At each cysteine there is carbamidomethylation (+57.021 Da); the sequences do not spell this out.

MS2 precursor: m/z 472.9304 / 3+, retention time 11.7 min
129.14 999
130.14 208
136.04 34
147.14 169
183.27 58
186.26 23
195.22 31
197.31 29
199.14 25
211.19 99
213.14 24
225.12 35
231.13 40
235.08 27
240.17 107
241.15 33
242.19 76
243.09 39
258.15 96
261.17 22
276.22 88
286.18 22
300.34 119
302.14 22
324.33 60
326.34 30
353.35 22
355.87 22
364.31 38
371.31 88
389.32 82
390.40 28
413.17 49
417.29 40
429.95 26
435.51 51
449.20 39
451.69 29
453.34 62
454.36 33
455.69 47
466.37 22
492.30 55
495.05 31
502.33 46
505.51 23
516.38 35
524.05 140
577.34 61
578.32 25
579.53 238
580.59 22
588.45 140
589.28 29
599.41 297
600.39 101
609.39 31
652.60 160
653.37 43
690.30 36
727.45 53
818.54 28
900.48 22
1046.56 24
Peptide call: KELGTAGLYLHSK
Chance of being right: 80%
Precursor neutral mass: 1415.769 Da
Annotated peaks: y1-H2O (129.14) | y1 (147.14) | y10 2+ or b10 2+ (524.05) | b2-H2O (240.17) | b2 (258.15) | b3 or y3 (371.31) | immonium Y (136.04) | y4-H2O (466.37)

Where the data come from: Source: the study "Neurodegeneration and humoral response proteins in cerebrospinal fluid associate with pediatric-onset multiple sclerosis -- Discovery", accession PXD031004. Sample species: Homo sapiens. Experimental condition: material: cerebrospinal fluid; time: first demyelinating attack. The peptides come from proteins digested with trypsin. Measurements were performed with Orbitrap Fusion as the instrument. The fragment scans are low resolution (about ±0.5 m/z).